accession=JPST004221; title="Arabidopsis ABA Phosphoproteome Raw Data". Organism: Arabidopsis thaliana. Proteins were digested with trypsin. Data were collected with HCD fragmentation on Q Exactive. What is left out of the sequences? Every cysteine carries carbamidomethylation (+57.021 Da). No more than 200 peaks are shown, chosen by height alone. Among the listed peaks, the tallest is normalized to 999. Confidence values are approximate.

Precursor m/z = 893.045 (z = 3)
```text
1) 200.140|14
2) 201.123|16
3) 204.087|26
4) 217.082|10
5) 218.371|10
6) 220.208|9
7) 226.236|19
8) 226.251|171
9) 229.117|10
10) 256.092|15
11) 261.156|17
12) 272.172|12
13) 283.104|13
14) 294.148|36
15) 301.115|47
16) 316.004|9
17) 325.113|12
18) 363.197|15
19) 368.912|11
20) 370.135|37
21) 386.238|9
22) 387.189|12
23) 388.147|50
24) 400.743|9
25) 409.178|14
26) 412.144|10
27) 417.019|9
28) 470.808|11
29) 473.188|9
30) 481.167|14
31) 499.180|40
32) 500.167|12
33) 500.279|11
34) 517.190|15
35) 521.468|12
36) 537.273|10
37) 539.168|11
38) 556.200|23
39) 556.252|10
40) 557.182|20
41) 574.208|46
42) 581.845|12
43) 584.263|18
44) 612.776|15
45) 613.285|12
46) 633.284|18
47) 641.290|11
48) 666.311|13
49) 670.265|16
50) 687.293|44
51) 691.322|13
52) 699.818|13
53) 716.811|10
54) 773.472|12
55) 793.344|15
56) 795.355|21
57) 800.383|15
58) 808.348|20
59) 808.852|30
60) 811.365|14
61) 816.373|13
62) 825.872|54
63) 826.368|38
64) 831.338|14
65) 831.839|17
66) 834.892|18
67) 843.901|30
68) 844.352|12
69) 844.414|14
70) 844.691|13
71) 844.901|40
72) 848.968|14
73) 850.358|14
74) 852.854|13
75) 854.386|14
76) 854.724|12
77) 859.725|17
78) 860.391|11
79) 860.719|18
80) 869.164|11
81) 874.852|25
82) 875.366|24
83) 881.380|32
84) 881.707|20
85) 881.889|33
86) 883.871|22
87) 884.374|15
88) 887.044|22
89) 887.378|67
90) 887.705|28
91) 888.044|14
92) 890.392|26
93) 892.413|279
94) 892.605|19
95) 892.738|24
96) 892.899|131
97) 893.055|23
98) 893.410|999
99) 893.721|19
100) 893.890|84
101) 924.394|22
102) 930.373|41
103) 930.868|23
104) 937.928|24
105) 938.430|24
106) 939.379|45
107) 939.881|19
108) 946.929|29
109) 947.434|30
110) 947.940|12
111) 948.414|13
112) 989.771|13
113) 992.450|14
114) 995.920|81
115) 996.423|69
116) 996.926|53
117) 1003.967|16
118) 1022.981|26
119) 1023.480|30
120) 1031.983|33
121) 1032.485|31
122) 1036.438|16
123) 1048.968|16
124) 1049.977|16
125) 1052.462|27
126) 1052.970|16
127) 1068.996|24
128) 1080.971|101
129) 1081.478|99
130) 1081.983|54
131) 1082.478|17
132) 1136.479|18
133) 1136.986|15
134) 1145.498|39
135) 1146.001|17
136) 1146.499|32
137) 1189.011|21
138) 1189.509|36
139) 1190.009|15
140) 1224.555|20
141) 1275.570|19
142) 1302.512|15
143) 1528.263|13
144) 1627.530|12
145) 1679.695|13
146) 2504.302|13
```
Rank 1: (ac)-SGNSEGLLESS(ph)GGGVGGSVEEEKDM(ox)K (0.80); (ac)-SGNSEGLLES(ph)SGGGVGGSVEEEKDM(ox)K (0.20)
Measured neutral mass: 2676.113 Da
Fragment annotation (top candidate): 201.123 int. VE-CO, 217.082 int. SE, 229.117 int. VE, 283.104 b3-H2O, 294.148 y2, 301.115 b3, 370.135 b4-H2O, 387.189 int. EEK, 388.147 b4, 409.178 y3, 499.180 b5-H2O, 500.167 b5-NH3, 517.190 b5, 537.273 y4, 556.200 b6-H2O, 557.182 b6-NH3, 574.208 b6, 584.263 y10++, 612.776 y11++, 666.311 y5, 670.265 b7-NH3, 687.293 b7, 795.355 y6, 800.383 b8, 825.872 y17-H3PO4++, 826.368 y17-H3PO4++ isotope, 831.338 y16++, 831.839 y16++ isotope, 860.391 precursor-H3PO4+++, 860.719 precursor-H3PO4+++ isotope, 874.852 y17++, 887.044 precursor-H2O+++, 887.378 precursor-NH3+++, 887.705 precursor-NH3+++ isotope, 888.044 precursor-NH3+++ 2nd isotope, 890.392 y18-H3PO4++, 924.394 y7, 930.373 y18-H2O++, 930.868 y18-H2O++ isotope, 939.379 y18++, 939.881 y18++ isotope, 946.929 y19-H3PO4++, 947.434 y19-H3PO4++ isotope, 947.940 y19-H3PO4++ 2nd isotope, 995.920 y19++, 996.423 y19++ isotope, 996.926 y19++ 2nd isotope, 1031.983 y21-H3PO4++, 1032.485 y21-H3PO4++ isotope, 1048.968 y21-CH4SO++, 1052.462 y20++, 1052.970 y20++ isotope, 1080.971 y21++, 1081.478 y21++ isotope, 1081.983 y21++ 2nd isotope, 1082.478 y21++ 3rd isotope, 1136.479 y22-H2O++, 1136.986 y22-H2O++ isotope, 1145.498 y22++, 1146.001 y22++ isotope, 1146.499 y22++ 2nd isotope, 1189.011 y23++, 1189.509 y23++ isotope, 1190.009 y23++ 2nd isotope, 1224.555 y11